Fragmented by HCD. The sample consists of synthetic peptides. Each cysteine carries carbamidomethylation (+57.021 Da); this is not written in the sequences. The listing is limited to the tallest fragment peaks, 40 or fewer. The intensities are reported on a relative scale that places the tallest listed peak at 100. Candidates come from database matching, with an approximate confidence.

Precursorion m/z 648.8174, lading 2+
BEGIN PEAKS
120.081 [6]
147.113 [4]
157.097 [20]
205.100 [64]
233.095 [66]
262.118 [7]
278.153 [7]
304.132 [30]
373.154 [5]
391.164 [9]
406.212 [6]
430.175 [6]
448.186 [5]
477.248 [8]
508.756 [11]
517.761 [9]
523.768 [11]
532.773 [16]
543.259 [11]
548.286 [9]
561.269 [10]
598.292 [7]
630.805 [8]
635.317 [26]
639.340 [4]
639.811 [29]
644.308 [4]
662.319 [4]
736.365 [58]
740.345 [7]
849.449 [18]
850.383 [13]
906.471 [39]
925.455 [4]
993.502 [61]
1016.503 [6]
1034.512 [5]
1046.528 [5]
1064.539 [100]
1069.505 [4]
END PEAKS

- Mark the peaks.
  147.113: y1; 205.100: a2; 233.095: b2; 278.153: y2; 304.132: b3; 373.154: b4-18; 391.164: b4; 406.212: y3; 430.175: b5-18; 448.186: b5; 477.248: y4; 523.768: y11-18^2; 532.773: y11^2; 543.259: b6-18; 548.286: y5; 561.269: b6; 598.292: y12^2; 635.317: y6; 639.811: precursor-18^2; 644.308: b7-18; 662.319: b7; 736.365: y7; 849.449: y8; 906.471: y9; 993.502: y10; 1046.528: y11-18; 1064.539: y11

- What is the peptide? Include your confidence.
  TMASGLTSAAQMK [secure]

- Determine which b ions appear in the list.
  b2, b3, b4, b5, b6 and b7.

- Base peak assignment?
  You are looking at y11 at m/z 1064.539, which corresponds to the last 11 residues (ASGLTSAAQMK), charge 1+.